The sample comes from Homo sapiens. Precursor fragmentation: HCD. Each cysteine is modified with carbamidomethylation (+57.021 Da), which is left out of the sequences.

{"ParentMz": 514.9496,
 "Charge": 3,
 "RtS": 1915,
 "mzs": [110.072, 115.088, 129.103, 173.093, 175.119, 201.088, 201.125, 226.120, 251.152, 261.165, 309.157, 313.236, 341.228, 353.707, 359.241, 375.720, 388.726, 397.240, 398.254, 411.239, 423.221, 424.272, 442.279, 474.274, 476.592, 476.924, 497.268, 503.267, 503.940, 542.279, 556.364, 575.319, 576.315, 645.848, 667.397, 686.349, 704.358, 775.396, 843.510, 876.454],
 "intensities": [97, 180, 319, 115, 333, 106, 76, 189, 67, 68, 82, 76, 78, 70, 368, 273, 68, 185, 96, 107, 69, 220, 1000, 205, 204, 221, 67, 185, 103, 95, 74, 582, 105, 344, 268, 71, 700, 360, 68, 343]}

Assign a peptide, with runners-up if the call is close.
RALTPQTAETDAIR, 99%

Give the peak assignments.
173.093 [internal TA] | 175.119 [y1] | 201.088 [internal AE] | 226.120 [internal PQ] | 261.165 [b5-H2O^2+] | 313.236 [a3] | 341.228 [b3] | 359.241 [y3] | 375.720 [b7-H2O^2+] | 411.239 [b8-H2O^2+] | 424.272 [b4-H2O] | 442.279 [b4] | 474.274 [y4] | 542.279 [y10-H2O^2+] | 575.319 [y5] | 667.397 [b6] | 686.349 [y6-H2O] | 704.358 [y6] | 775.396 [y7] | 876.454 [y8]

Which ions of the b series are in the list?
b3, b4 and b6.